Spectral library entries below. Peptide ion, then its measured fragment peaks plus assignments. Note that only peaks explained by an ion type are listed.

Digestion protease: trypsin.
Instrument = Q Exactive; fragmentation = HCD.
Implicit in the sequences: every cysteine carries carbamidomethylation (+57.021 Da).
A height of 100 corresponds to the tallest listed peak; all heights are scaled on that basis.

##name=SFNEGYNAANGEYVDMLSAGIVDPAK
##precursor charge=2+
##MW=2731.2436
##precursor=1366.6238
m/z 244.092, i 12, assignment internal NE
m/z 301.114, i 16, assignment internal NEG
m/z 315.201, i 100, assignment y3
m/z 430.228, i 57, assignment y4
m/z 478.193, i 11, assignment b4
m/z 517.203, i 15, assignment b5-H2O
m/z 529.295, i 35, assignment y5
m/z 535.211, i 11, assignment b5
m/z 681.251, i 14, assignment b6-NH3
m/z 698.274, i 13, assignment b6
m/z 699.400, i 63, assignment y7
m/z 770.438, i 36, assignment y8
m/z 795.289, i 16, assignment b7-NH3
m/z 812.314, i 12, assignment b7
m/z 857.469, i 94, assignment y9
m/z 865.348, i 15, assignment b8-H2O
m/z 866.328, i 28, assignment b8-NH3
m/z 883.353, i 36, assignment b8
m/z 937.362, i 19, assignment b9-NH3
m/z 954.389, i 13, assignment b9
m/z 970.555, i 34, assignment y10
m/z 1101.595, i 32, assignment y11
m/z 1216.619, i 71, assignment y12
m/z 1237.470, i 11, assignment b12-NH3
m/z 1315.689, i 45, assignment y13
m/z 1357.629, i 10, assignment parent-H2O^2
m/z 1358.109, i 15, assignment parent-NH3^2
m/z 1478.750, i 60, assignment y14
m/z 1607.783, i 19, assignment y15
m/z 1664.817, i 69, assignment y16
m/z 1761.825, i 11, assignment y17-NH3
m/z 1778.855, i 77, assignment y17
m/z 1849.892, i 66, assignment y18
m/z 1920.934, i 36, assignment y19
m/z 2034.983, i 37, assignment y20
//
Confidence: high, 99%

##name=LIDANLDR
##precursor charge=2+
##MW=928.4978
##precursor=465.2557
m/z 86.097, i 100, assignment imm. L/I
m/z 175.118, i 18, assignment y1
m/z 199.180, i 46, assignment a2
m/z 227.175, i 10, assignment b2
m/z 403.229, i 4, assignment y3
m/z 588.310, i 9, assignment y5
m/z 703.335, i 43, assignment y6
//
Confidence: fairly high, 95%

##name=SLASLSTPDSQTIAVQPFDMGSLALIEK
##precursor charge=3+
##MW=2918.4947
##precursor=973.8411
m/z 201.123, i 13, assignment b2
m/z 228.133, i 6, assignment internal VQ
m/z 272.159, i 8, assignment b3
m/z 276.155, i 6, assignment y2
m/z 299.169, i 5, assignment internal AVQ
m/z 341.179, i 8, assignment b4-H2O
m/z 359.192, i 6, assignment b4
m/z 360.153, i 8, assignment internal PFD
m/z 389.238, i 7, assignment y3
m/z 428.173, i 6, assignment internal PDSQ
m/z 454.263, i 12, assignment b5-H2O
m/z 472.273, i 7, assignment b5
m/z 502.323, i 6, assignment y4
m/z 573.364, i 7, assignment y5
m/z 660.845, i 27, assignment y12^2
m/z 715.868, i 11, assignment y13-H2O^2
m/z 830.502, i 16, assignment y8
m/z 961.537, i 12, assignment y9
m/z 1076.562, i 13, assignment y10
m/z 1170.560, i 10, assignment b12-H2O
m/z 1188.573, i 10, assignment b12
m/z 1223.629, i 8, assignment y11
m/z 1320.682, i 100, assignment y12
m/z 1372.692, i 5, assignment b14
m/z 1431.716, i 17, assignment y13-NH3
m/z 1448.739, i 11, assignment y13
m/z 1547.808, i 7, assignment y14
m/z 1618.847, i 8, assignment y15
//
Confidence: high, 99%

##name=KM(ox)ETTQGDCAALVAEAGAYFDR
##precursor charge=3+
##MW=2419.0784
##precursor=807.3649
m/z 290.145, i 5, assignment y2
m/z 300.155, i 8, assignment internal VAE
m/z 437.213, i 13, assignment y3
m/z 596.239, i 14, assignment b11-H2O^2
m/z 600.275, i 24, assignment y4
m/z 605.243, i 9, assignment b11^2
m/z 652.781, i 14, assignment b12-H2O^2
m/z 661.787, i 7, assignment b12^2
m/z 671.312, i 19, assignment y5
m/z 711.319, i 10, assignment b13^2
m/z 728.333, i 100, assignment y6
m/z 746.838, i 5, assignment b14^2
m/z 799.370, i 57, assignment y7
m/z 928.407, i 51, assignment y8
m/z 999.444, i 83, assignment y9
m/z 1098.518, i 30, assignment y10
m/z 1191.471, i 19, assignment b11-H2O
m/z 1209.482, i 16, assignment b11
m/z 1304.556, i 5, assignment b12-H2O
m/z 1322.566, i 24, assignment b12
m/z 1421.632, i 9, assignment b13
//
Confidence: high, 99%

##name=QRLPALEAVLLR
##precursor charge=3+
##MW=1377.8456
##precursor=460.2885
m/z 102.055, i 29, assignment imm. E
m/z 175.118, i 43, assignment y1
m/z 283.673, i 12, assignment b5^2
m/z 288.202, i 27, assignment y2
m/z 398.250, i 14, assignment b3
m/z 401.287, i 55, assignment y3
m/z 404.733, i 11, assignment b7^2
m/z 405.236, i 11, assignment b7^2 iso1
m/z 500.353, i 44, assignment y4
m/z 538.341, i 18, assignment a5
m/z 566.338, i 100, assignment b5
m/z 571.390, i 69, assignment y5
m/z 651.425, i 11, assignment a6
m/z 679.422, i 37, assignment b6
m/z 682.418, i 13, assignment y6-H2O
m/z 700.430, i 54, assignment y6
m/z 808.465, i 19, assignment b7
//
Confidence: high, 99%

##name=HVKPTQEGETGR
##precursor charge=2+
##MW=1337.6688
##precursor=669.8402
m/z 110.071, i 19, assignment imm. H
m/z 175.118, i 13, assignment y1
m/z 209.139, i 61, assignment a2
m/z 228.170, i 5, assignment internal VK
m/z 237.134, i 100, assignment b2
m/z 240.097, i 8, assignment internal QE-H2O
m/z 258.107, i 21, assignment internal QE
m/z 333.187, i 5, assignment y3
m/z 365.228, i 10, assignment b3
m/z 487.729, i 6, assignment y9^2
m/z 519.250, i 5, assignment y5
m/z 543.264, i 4, assignment y10-NH3^2
m/z 551.776, i 47, assignment y10^2
m/z 601.310, i 8, assignment y11^2
m/z 660.833, i 5, assignment parent-H2O^2
m/z 661.330, i 6, assignment parent-NH3^2
m/z 974.449, i 86, assignment y9
m/z 1102.543, i 55, assignment y10
m/z 1201.613, i 6, assignment y11
//
Confidence: high, 99%